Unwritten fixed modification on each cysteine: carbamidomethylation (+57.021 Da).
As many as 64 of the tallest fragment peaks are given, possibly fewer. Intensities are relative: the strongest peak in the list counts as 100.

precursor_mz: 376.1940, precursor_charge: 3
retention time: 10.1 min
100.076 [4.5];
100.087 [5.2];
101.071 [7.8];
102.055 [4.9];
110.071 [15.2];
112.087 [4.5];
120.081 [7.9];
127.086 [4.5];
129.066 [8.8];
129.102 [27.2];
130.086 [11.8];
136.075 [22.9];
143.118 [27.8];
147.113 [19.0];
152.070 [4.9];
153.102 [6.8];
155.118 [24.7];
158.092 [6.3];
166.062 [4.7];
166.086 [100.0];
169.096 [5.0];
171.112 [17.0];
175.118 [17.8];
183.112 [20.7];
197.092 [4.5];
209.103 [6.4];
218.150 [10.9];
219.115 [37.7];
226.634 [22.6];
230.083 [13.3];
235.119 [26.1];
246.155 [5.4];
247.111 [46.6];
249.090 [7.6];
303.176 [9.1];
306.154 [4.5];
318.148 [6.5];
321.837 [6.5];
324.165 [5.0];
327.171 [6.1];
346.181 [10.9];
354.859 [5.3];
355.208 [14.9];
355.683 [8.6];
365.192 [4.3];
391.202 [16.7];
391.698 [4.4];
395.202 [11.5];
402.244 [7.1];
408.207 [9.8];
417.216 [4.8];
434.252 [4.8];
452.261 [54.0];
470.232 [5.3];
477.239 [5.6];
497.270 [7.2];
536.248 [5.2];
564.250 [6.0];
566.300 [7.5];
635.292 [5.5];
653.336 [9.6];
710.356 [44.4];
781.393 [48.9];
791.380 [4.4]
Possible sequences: {"VM[+15.9949]VAGSNPHAK": "99%"}
Intensity explained: 62%
Backbone bonds with an ion: 9 of 10
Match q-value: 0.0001
Protein: Galactose oxidase-like Early set domain-containing protein (AXG93_4804s1150, A0A176VMA7)
Observed mass: 1125.560 Da
Order not shown by the fragments: V1-M2
Assigned peaks:
mz,ion
101.071,int(AG-CO)
110.071,imm(H)
129.066,int(AG)
129.102,y1-H2O
130.086,y1-NH3
143.118,int(VA-CO)
147.113,y1
171.112,int(VA)
183.112,b2-CH4SO
209.103,int(HA)
218.150,y2
219.115,a2
226.634,y4^2
235.119,int(PH)
247.111,b2
306.154,int(PHA)
318.148,int(M[+15.9949]VA)
327.171,y6^2
346.181,b3
354.859,precursor-CH4SO^3
355.208,y3
355.683,y7^2
391.202,y8^2
417.216,b4
434.252,y4-H2O
452.261,y4
497.270,b6-CH4SO
566.300,y5
653.336,y6
710.356,y7
781.393,y8

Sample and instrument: The analysed material came from Marchantia polymorpha. Sample details: run type: fraction series; material: thallus with rhizoids; pooled conditions: Tak-1, Tak-2, Mpfer-1, Mpmri-1; extract: strong cation exchange fractionation; fraction: SCX fraction 7. Digestion enzyme: trypsin. Precursors were fragmented using HCD; instrument: Q Exactive Plus.